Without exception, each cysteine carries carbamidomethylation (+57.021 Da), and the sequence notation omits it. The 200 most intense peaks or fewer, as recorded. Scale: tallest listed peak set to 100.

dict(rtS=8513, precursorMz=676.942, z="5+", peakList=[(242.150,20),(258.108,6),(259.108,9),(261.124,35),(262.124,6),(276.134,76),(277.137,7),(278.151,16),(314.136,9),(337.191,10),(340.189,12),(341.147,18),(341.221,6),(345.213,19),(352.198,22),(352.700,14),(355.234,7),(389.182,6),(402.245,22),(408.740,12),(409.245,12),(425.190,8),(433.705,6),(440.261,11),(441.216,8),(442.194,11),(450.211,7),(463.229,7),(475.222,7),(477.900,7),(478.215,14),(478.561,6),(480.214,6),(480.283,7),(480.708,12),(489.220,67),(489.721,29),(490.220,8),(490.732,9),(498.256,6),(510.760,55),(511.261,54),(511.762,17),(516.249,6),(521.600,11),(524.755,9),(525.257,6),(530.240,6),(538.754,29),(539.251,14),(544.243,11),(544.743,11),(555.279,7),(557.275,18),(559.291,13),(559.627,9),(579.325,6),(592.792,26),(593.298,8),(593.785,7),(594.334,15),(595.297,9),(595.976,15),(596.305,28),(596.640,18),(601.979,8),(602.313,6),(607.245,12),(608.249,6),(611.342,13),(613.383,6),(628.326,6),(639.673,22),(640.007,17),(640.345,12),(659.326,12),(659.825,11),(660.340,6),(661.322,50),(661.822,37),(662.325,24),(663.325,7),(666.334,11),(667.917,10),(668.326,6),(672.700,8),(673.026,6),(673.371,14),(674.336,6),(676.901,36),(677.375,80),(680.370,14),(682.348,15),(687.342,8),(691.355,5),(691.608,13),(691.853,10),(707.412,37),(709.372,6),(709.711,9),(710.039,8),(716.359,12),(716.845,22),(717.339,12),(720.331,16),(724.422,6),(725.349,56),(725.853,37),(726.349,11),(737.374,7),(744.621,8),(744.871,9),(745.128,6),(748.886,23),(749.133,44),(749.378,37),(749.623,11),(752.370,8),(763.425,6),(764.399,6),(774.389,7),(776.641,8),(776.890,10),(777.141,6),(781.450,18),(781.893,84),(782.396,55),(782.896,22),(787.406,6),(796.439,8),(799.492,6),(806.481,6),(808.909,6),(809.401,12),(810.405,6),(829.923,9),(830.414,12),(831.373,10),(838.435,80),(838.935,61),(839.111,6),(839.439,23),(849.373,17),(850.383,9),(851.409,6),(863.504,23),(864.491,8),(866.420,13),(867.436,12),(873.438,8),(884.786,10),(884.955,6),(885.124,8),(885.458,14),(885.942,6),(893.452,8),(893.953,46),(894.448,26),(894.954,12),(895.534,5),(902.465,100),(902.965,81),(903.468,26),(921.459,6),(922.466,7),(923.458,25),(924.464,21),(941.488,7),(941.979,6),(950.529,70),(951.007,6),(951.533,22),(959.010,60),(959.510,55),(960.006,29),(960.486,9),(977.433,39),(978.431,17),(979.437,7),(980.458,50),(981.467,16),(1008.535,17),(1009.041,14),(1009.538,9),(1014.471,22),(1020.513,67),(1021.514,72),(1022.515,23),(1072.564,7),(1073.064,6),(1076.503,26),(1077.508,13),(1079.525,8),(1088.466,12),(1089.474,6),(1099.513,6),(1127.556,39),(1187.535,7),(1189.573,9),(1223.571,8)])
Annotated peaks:
902.465,y15^2
781.893,y13^2
902.965,y15^2+i
838.435,y14^2
1021.514,b17-H2O^2
838.935,y14^2+i
959.010,y16^2
725.349,y12^2
782.396,y13^2+i
959.510,y16^2+i
661.322,y11^2
893.953,y15-NH3^2
1127.556,precursor^3
661.822,y11^2+i
725.853,y12^2+i
261.124,b2
960.006,y16^2+2i
903.468,y15^2+2i
894.448,y15-NH3^2+i
592.792,y10^2
662.325,y11^2+2i
839.439,y14^2+2i
782.896,y13^2+2i
402.245,y3
716.845,y12-NH3^2
639.673,y16^3
557.275,y9^2
341.147,int. QPD
1008.535,y17^2
640.007,y16^3+i
720.331,int. PDQHEL
885.458,y22^3+2i
673.371,y5
1009.041,y17^2+i
559.291,y14^3
607.245,int. PDQHE
640.345,y16^3+2i
894.954,y15-NH3^2+2i
521.600,y13^3
726.349,y12^2+2i
337.191,y5^2
884.786,y22^3
559.627,y14^3+i
829.923,y14-NH3^2
1009.538,y17^2+2i
441.216,y11^3
672.700,y17^3
885.124,y22^3+i
593.298,y10^2+i
601.979,y15^3
893.452,y15-H2O^2
355.234,int. IQL
1072.564,y18^2
1073.064,y18^2+i
341.221,int. QVI
602.313,y15^3+i
608.249,int. PDQHE+i
839.111,y21^3
389.182,b3
Candidates, best first:
#1 [+42.0106]-AFQPDQHELEQVIQLLQHAHSTDRDVQR, 90%
Elemental formula: C145H226N46O48
Theoretical neutral mass: 3379.6658 Da
Intensity explained: 42%
Cleavages seen: 16 of 27
Protein: Importin N-terminal domain-containing protein (imb-2, A0A131MBF9)
Protein positions: 2-29
Order not shown by the fragments: A1-F2, P4-Q6, E8-E10, H20-D23, R24-D25, V26-R28

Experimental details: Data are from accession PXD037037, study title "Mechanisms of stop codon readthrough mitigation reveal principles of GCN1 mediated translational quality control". The study covers Caenorhabditis elegans and Homo sapiens. Protease used: trypsin. The fragmentation method was HCD, and the measurements were made on Q Exactive HF.